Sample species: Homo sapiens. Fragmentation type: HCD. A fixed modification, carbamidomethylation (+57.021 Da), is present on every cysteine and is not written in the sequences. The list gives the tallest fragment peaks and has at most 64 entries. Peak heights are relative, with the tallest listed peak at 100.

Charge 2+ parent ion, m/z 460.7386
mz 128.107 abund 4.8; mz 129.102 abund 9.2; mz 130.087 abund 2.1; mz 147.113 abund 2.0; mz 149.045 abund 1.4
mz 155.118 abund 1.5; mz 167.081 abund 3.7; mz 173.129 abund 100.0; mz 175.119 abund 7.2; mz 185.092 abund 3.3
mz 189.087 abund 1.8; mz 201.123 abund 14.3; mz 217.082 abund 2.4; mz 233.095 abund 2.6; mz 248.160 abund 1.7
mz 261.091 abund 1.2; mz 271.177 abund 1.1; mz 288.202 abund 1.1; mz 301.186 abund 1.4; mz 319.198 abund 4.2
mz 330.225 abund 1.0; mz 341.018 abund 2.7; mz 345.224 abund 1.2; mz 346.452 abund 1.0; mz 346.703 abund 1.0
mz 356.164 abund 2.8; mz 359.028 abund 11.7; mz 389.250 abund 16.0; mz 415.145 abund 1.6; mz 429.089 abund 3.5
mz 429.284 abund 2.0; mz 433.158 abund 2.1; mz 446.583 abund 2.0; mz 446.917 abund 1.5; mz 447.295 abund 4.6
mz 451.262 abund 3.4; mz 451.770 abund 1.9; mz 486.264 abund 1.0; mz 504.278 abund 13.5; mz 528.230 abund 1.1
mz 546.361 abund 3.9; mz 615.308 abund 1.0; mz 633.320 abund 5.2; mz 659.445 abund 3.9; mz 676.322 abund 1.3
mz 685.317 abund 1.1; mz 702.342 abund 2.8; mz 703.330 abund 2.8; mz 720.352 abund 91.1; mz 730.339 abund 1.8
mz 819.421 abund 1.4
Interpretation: TVSEDTIR - very high
Modifications: none; Molecular formula: C37H65N11O16; Monoisotopic mass: 919.4611 Da; Precursor mass error: +1.7 ppm; Share of listed intensity explained: 74%; Bonds covered: 7 of 7; Protein: Ribosome-recycling factor, mitochondrial (MRRF, Q96E11); Position in protein: 225-232; Order taken from the database: none
Fragment assignments:
mz 128.107 abund 4.8 "none"; mz 129.102 abund 9.2 "none"; mz 130.087 abund 2.1 "none"; mz 147.113 abund 2.0 "none"; mz 149.045 abund 1.4 "none"
mz 155.118 abund 1.5 "none"; mz 167.081 abund 3.7 "none"; mz 173.129 abund 100.0 "a2"; mz 175.119 abund 7.2 "y1"; mz 185.092 abund 3.3 "none"
mz 189.087 abund 1.8 "SE-CO internal"; mz 201.123 abund 14.3 "b2"; mz 217.082 abund 2.4 "SE internal"; mz 233.095 abund 2.6 "none"; mz 248.160 abund 1.7 "none"
mz 261.091 abund 1.2 "none"; mz 271.177 abund 1.1 "y2-NH3"; mz 288.202 abund 1.1 "y2"; mz 301.186 abund 1.4 "none"; mz 319.198 abund 4.2 "none"
mz 330.225 abund 1.0 "none"; mz 341.018 abund 2.7 "none"; mz 345.224 abund 1.2 "none"; mz 346.452 abund 1.0 "none"; mz 346.703 abund 1.0 "none"
mz 356.164 abund 2.8 "none"; mz 359.028 abund 11.7 "none"; mz 389.250 abund 16.0 "y3"; mz 415.145 abund 1.6 "none"; mz 429.089 abund 3.5 "none"
mz 429.284 abund 2.0 "none"; mz 433.158 abund 2.1 "SEDT internal"; mz 446.583 abund 2.0 "none"; mz 446.917 abund 1.5 "none"; mz 447.295 abund 4.6 "none"
mz 451.262 abund 3.4 "none"; mz 451.770 abund 1.9 "none"; mz 486.264 abund 1.0 "y4-H2O"; mz 504.278 abund 13.5 "y4"; mz 528.230 abund 1.1 "none"
mz 546.361 abund 3.9 "none"; mz 615.308 abund 1.0 "y5-H2O"; mz 633.320 abund 5.2 "y5"; mz 659.445 abund 3.9 "none"; mz 676.322 abund 1.3 "none"
mz 685.317 abund 1.1 "none"; mz 702.342 abund 2.8 "y6-H2O"; mz 703.330 abund 2.8 "y6-NH3"; mz 720.352 abund 91.1 "y6"; mz 730.339 abund 1.8 "none"
mz 819.421 abund 1.4 "y7"